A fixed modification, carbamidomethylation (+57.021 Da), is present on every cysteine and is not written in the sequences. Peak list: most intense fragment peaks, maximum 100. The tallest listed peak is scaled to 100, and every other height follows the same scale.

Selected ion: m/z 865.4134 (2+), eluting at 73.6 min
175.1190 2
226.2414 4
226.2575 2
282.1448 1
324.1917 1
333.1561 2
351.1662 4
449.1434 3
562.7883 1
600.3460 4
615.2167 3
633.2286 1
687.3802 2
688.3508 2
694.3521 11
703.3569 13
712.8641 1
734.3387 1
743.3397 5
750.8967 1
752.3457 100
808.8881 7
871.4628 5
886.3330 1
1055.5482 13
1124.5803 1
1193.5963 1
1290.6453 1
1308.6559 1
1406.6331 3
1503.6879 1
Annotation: 175.1190 = y1 +R; 600.3460 = y5; 687.3802 = y6 +S; 871.4628 = y8 +PS; 1055.5482 = y10 +PS; 1406.6331 = y13 +PSS(+79.97); 1503.6879 = y14 +P; 752.3457 = y14^2; 808.8881 = y15^2 +L; 324.1917 = b3 +(+42.01)-ALP; 562.7883 = y11-H3PO4^2; 1308.6559 = y13-H3PO4; 703.3569 = y14-H3PO4^2; 743.3397 = y14-H2O^2; 282.1448 = internal PPS; 449.1434 = internal PPSS(+79.97); 633.2286 = internal PPSS(+79.97)PS
Likeliest peptide: (+42.01)-ALPPSS(+79.97)PSPSSPSLQR
P(correct): 0.98
Modified residues: acetylation on the N-terminus and phosphorylation on S6
Formula: C71H117N20O28P
Bonds covered: 8 of 15

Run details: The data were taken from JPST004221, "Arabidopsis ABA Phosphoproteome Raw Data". In terms of species, the sample is from Arabidopsis thaliana. The peptides come from proteins digested with trypsin. Fragmentation: HCD; instrument: Q Exactive.